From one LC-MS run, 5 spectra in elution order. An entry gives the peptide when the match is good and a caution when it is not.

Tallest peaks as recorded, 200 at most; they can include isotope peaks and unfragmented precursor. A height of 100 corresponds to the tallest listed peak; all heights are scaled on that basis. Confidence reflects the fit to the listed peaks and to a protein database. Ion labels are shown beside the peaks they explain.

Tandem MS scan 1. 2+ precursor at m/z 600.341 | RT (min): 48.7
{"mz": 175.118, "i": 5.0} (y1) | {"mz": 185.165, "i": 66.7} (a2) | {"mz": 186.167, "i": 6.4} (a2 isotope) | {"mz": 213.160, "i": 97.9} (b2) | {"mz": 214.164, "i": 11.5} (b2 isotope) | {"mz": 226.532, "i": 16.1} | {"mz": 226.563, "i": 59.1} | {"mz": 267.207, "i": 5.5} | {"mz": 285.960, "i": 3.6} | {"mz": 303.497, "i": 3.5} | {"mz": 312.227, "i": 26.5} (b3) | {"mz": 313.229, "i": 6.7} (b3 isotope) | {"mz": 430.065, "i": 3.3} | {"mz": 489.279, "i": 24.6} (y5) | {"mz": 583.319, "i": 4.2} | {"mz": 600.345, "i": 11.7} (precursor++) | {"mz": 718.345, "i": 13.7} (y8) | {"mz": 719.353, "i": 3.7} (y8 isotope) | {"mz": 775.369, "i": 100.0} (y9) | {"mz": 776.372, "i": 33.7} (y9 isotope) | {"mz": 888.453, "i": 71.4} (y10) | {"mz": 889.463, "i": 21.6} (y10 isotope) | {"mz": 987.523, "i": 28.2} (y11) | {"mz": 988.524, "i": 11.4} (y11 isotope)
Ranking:
1) VLVIGGGDGGSIR | very high, 99%
Protein's organism: Fervidobacterium gondwanense

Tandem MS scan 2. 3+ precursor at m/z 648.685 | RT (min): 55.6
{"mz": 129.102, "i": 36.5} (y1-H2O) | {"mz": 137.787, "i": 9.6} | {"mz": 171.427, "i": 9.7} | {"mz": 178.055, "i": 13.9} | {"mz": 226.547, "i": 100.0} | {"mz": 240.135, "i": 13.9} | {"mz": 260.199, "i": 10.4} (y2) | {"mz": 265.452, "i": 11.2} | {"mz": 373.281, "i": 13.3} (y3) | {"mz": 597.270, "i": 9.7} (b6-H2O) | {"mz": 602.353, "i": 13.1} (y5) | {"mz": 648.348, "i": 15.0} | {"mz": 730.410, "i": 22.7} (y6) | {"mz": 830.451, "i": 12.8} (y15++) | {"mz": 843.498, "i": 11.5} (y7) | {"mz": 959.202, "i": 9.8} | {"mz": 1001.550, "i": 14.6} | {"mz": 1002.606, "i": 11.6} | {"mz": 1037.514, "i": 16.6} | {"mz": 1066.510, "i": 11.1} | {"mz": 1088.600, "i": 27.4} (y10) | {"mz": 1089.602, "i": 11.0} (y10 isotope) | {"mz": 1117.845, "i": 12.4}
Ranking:
1) QGVSQDKLSGTIQNDILK | high, 90%
Protein's organism: Fervidobacterium gondwanense

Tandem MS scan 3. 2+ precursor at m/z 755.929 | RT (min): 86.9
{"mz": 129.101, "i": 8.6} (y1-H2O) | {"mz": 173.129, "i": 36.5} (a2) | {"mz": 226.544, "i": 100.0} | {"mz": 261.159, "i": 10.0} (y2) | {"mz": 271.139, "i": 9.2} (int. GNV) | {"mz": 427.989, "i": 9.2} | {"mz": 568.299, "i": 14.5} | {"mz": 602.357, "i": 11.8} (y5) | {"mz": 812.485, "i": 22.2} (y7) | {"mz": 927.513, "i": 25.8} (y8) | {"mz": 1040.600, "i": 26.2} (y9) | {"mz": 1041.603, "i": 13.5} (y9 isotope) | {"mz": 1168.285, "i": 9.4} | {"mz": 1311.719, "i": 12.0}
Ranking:
1) SLGNVIDPLEIVNK | high, 90%
Protein's organism: Fervidobacterium gondwanense

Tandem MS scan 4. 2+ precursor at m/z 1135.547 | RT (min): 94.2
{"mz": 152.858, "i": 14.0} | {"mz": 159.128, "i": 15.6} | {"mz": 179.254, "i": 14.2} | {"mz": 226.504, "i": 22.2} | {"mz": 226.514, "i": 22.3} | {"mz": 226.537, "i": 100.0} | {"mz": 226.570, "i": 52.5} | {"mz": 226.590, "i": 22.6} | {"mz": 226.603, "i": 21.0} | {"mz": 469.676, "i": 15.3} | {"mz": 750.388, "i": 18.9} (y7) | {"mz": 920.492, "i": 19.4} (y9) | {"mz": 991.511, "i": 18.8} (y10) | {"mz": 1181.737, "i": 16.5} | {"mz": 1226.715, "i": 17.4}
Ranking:
1) SGETEDTFIADLAVATNAGM(ox)IK | low, 60%

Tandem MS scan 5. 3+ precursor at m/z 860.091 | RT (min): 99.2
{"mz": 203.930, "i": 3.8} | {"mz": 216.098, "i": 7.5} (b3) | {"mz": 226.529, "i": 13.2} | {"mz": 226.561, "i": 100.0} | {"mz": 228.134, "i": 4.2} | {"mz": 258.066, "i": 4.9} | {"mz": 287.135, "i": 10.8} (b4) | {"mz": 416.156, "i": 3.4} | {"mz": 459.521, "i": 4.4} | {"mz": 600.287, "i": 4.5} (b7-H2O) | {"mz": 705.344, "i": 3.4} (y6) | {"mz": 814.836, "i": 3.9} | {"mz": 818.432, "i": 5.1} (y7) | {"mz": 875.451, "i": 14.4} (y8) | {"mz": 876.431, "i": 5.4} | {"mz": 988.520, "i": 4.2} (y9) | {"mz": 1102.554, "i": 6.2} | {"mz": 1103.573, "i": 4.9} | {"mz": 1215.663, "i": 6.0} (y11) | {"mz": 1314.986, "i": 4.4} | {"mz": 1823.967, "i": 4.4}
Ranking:
1) SGAAISMPGMMDTILNLGLNDETVK | high, 90%
Protein's organism: Fervidobacterium gondwanense

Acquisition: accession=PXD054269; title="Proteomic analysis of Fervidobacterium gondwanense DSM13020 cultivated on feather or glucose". The material is from Fervidobacterium gondwanense DSM 13020. Proteins extracted by bead-beating, short SDS-PAGE migration, single band excised, cysteine alkylation, trypsin digestion; peptides analysed on Orbitrap Exploris 480 in data-dependent mode; spectral counting quantification. Sample conditions: strain: DSM 13020; genome: CP126501. Proteins were digested with trypsin. Source instrument: Orbitrap Exploris 480.